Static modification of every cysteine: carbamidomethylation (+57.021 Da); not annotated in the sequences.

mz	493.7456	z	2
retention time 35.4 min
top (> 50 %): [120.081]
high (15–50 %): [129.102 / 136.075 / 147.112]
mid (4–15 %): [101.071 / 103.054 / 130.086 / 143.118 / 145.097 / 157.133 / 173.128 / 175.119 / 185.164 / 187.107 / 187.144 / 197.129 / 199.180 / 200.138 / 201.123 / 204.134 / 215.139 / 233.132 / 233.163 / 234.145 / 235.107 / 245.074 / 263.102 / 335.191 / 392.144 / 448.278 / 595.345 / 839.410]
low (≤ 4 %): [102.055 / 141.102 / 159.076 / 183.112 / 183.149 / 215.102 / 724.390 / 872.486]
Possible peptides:
1. FN[Deamidated]EFITSK (confidence 99%)
Formula: C46H67N9O15
Precursor mass error: +1.0 ppm
Matched intensity: 65%
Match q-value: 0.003
Measured neutral mass: 985.477 Da
Fragment ions: 120.081 is imm F, 129.102 is y_1-H2O, 147.112 is y_1, 335.191 is y_3, 839.410 is y_7, 130.086 is y_1-NH3, 392.144 is b_3, 263.102 is b_2, 215.139 is internal IT, 234.145 is y_2, 235.107 is a_2, 187.144 is internal IT-CO, 245.074 is internal N[Deamidated]E, 595.345 is y_5, 448.278 is y_4, 197.129 is internal IT-H2O, 724.390 is y_6, 102.055 is imm E

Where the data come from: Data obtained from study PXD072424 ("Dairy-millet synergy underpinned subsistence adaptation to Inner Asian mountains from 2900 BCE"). Sample details: organism: Homo sapiens; material: dental calculus; extract: EDTA demineralization, FASP tryptic digest. The proteins had been digested by trypsin. Instrument | Q Exactive HF.